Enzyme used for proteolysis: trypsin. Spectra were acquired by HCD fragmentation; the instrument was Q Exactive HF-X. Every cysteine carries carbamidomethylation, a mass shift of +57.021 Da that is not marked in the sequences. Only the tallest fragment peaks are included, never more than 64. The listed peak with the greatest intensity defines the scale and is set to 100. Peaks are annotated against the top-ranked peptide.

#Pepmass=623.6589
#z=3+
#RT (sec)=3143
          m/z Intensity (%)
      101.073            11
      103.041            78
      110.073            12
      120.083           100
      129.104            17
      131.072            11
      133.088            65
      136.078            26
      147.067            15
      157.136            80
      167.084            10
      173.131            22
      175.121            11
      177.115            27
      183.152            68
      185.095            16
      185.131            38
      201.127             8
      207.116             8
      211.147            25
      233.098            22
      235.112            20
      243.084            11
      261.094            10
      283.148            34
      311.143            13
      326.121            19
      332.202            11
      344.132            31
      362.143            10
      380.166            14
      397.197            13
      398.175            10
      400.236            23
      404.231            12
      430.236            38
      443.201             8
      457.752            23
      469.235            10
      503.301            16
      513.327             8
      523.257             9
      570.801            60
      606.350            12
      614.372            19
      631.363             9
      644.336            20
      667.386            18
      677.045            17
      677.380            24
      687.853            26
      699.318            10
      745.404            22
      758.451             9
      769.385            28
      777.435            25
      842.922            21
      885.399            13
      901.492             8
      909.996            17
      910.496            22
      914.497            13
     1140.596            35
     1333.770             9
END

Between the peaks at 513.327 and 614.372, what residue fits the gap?
Peak-to-peak difference 101.045; matches threonine (T), residue mass 101.048.

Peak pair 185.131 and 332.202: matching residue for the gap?
Spacing 147.071 -> phenylalanine (F), residue mass 147.068.

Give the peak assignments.
  120.083 immonium F
  157.136 a2
  570.801 y9^2
  185.131 b2
  1140.596 y9
  769.385 y12^2
  687.853 y11^2
  136.078 immonium Y
  777.435 y6
  457.752 y7^2
  400.236 y3
  842.922 y13^2
  644.336 y10^2
  614.372 y5
  380.166 int(FYS-H2O)
  914.497 y7
  110.073 immonium H
  175.121 y1
  332.202 b3
  101.073 immonium Q
  398.175 int(FYS)
  513.327 y4

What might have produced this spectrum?
ALFYSFPEHYTLPQR 99%
Probable second peptide in the scan: DFLDHAWLQNQVQTR, charge 3, m/z 624.32; its peaks: y3 404.231, y4 503.301, y5 631.363, b6 699.318, y6 745.404, b7 885.399